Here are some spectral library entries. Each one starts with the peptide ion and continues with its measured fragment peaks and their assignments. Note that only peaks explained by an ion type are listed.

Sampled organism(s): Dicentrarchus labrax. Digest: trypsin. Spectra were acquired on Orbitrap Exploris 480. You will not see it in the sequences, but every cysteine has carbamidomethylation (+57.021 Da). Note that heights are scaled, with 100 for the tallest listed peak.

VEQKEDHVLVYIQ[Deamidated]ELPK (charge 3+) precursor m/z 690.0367
1. 129.102 [78.3] = y1-H2O
2. 130.086 [27.3] = y1-NH3
3. 136.076 [63.0] = Imm-Y
4. 147.113 [60.9] = y1
5. 201.123 [59.4] = a2
6. 226.155 [21.0] = y2-H2O
7. 229.119 [48.7] = b2
8. 244.165 [100.0] = y2
9. 372.177 [16.9] = IQ[Deamidated]E internal
10. 433.704 [82.8] = b7(2+)
11. 483.238 [50.4] = b8(2+)
12. 539.781 [39.9] = b9(2+)
13. 589.315 [18.1] = b10(2+)
14. 615.335 [21.0] = y5
15. 670.843 [17.0] = b11(2+)
16. 671.344 [17.2] = b11(2+) M+1
17. 728.417 [29.7] = y6
18. 866.401 [54.8] = b7
19. 891.484 [64.6] = y7
20. 965.475 [17.1] = b8
21. 990.550 [41.4] = y8
22. 1103.632 [52.1] = y9
ID confidence: 95%

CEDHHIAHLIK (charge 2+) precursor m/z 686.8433
1. 129.102 [38.4] = y1-H2O
2. 130.086 [18.4] = y1-NH3
3. 133.043 [8.3] = a1
4. 147.113 [41.9] = y1
5. 223.155 [5.9] = HI-CO internal
6. 242.187 [6.0] = y2-H2O
7. 251.150 [11.7] = HI internal
8. 260.197 [38.4] = y2
9. 262.085 [8.1] = a2
10. 290.081 [7.3] = b2
11. 322.187 [11.4] = HIA internal
12. 373.281 [15.7] = y3
13. 405.107 [10.4] = b3
14. 435.271 [6.2] = IAHL internal
15. 484.793 [12.5] = y8(2+)
16. 491.700 [9.5] = b8-H2O(2+)
17. 492.197 [10.8] = b8-H2O(2+) M+1
18. 500.706 [100.0] = b8(2+)
19. 510.340 [11.3] = y4
20. 514.171 [10.1] = a4
21. 542.166 [13.2] = b4
22. 542.305 [4.8] = y9(2+)
23. 548.243 [6.2] = b9-H2O(2+)
24. 548.741 [6.7] = b9-H2O(2+) M+1
25. 557.248 [48.0] = b9(2+)
26. 581.377 [17.0] = y5
27. 613.790 [10.8] = b10(2+)
28. 651.228 [11.4] = a5
29. 677.839 [14.3] = parent-H2O(2+)
30. 678.336 [18.4] = parent-NH3(2+)
31. 679.222 [23.0] = b5
32. 694.461 [15.0] = y6
33. 764.313 [6.4] = a6
34. 792.309 [22.1] = b6
35. 831.521 [22.9] = y7
36. 845.340 [4.9] = b7-H2O
37. 863.347 [38.8] = b7
38. 968.581 [7.5] = y8
39. 972.407 [8.6] = a8
40. 1000.404 [30.0] = b8
41. 1083.613 [5.9] = y9
42. 1085.492 [6.4] = a9
43. 1113.490 [17.6] = b9
44. 1226.578 [4.7] = b10
ID confidence: 99%

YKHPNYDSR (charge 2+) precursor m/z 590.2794
1. 136.076 [3.9] = Imm-Y
2. 175.119 [14.9] = y1
3. 212.103 [1.8] = PN internal
4. 235.118 [5.6] = HP internal
5. 262.151 [48.4] = y2
6. 274.155 [5.1] = b2-H2O
7. 292.166 [12.7] = b2
8. 376.173 [7.5] = y6(2+)
9. 401.232 [2.4] = a3
10. 411.215 [17.7] = b3-H2O
11. 429.226 [10.0] = b3
12. 435.695 [13.4] = y7-H2O(2+)
13. 444.703 [29.9] = y7(2+)
14. 490.192 [4.3] = PNYD internal
15. 508.752 [2.1] = y8(2+)
16. 654.286 [6.2] = y5
17. 734.319 [3.0] = y6-NH3
18. 751.337 [100.0] = y6
19. 888.396 [21.8] = y7
20. 890.417 [2.2] = a7
21. 918.417 [5.1] = b7
ID confidence: 99%